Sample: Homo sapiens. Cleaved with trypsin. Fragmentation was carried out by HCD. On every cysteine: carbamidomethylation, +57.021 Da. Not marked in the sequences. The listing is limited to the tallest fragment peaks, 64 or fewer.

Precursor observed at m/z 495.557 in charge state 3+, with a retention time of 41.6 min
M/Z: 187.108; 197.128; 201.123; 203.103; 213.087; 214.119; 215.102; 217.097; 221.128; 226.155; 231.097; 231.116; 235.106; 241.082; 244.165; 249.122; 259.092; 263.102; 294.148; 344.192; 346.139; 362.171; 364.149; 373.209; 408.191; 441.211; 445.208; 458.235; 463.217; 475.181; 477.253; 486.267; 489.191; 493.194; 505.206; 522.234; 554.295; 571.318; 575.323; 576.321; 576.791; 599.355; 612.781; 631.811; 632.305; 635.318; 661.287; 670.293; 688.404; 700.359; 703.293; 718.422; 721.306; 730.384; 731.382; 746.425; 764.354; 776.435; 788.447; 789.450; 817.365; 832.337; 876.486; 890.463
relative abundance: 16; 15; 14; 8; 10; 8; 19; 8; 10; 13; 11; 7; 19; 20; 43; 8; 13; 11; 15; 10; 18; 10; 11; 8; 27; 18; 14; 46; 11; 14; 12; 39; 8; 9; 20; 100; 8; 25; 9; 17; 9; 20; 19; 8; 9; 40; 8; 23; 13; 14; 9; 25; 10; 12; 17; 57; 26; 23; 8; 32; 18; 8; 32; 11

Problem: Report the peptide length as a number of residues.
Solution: 12 residues in total.

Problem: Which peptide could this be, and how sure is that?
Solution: VDFTEEEINNM[Oxidation]K
Confidence: almost certain
Alternative assignments: nothing close

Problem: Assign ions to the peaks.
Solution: 187.11 -> a2, 215.10 -> b2, 294.15 -> y2, 344.19 -> y3-64, 346.14 -> internal DFT-18, 362.17 -> b3, 364.15 -> internal DFT, 408.19 -> y3, 445.21 -> b4-18, 458.24 -> y4-64, 463.22 -> b4, 493.19 -> internal DFTE, 505.21 -> y4-17, 522.23 -> y4, 571.32 -> y5-64, 635.32 -> y5, 700.36 -> y6-64, 703.29 -> b6-18, 721.31 -> b6, 764.35 -> y6, 832.34 -> b7-18

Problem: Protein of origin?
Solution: Ras GTPase-activating-like protein IQGAP1 (IQGAP1, P46940), residues 175 to 186.

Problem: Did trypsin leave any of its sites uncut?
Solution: There are none.

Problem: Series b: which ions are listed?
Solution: b2, b3, b4 and b6.